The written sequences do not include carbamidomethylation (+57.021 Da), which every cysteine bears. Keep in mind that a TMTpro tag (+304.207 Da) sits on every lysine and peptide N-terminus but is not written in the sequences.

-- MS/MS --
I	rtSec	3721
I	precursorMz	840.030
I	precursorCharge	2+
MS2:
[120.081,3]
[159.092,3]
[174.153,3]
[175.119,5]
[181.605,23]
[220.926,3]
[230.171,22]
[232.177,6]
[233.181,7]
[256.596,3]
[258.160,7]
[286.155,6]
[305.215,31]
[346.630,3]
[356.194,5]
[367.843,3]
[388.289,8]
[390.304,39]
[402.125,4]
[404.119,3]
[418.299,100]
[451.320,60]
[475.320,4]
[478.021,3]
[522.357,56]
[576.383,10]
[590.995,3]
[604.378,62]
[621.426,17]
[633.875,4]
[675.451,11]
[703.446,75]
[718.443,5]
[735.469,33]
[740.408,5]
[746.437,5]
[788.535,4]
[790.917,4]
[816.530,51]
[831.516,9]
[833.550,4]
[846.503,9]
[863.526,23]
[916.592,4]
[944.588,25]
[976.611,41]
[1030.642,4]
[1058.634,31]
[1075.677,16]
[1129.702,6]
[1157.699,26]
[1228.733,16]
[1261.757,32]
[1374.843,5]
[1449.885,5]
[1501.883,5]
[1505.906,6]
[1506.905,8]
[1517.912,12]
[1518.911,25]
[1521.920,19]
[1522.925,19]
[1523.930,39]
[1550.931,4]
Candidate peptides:
1. IWVLQNVAK - confident
Elemental formula: C67[13C]14H133N15[15N]4O18
Bonds covered: 8 of 8
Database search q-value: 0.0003
Taxon: Mus musculus
Measured neutral mass: 1678.045 Da
Order not shown by the fragments: none
Matched peaks: immonium W at 159.092; int(WV-CO) at 258.160; int(WV) at 286.155; intact tag at 305.215; int(LQN) at 356.194; a1 at 390.304; b1 at 418.299; y1 at 451.320; y2 at 522.357; a2 at 576.383; b2 at 604.378; y3 at 621.426; a3 at 675.451; b3 at 703.446; y4-NH3 at 718.443; y4 at 735.469; a4 at 788.535; b4 at 816.530; precursor-NH3 2+ at 831.516; y5-NH3 at 846.503; y5 at 863.526; a5 at 916.592; b5 at 944.588; y6 at 976.611; a6 at 1030.642; b6 at 1058.634; y7 at 1075.677; a7 at 1129.702; b7 at 1157.699; b8 at 1228.733; y8 at 1261.757

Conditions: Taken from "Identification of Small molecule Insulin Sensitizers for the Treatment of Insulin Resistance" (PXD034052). In terms of species, the sample is from Mus musculus. The study develops a luminescence-based high-throughput assay for GLUT4 translocation and identifies a small-molecule insulin sensitizer that acts through Unc119 proteins, independently of PPAR. Proteomics samples were TMTpro 16-plex labelled, pooled and fractionated, so each run holds a mix of conditions. The enzyme used for digestion was trypsin. Instrument and fragmentation method: Orbitrap Eclipse, HCD.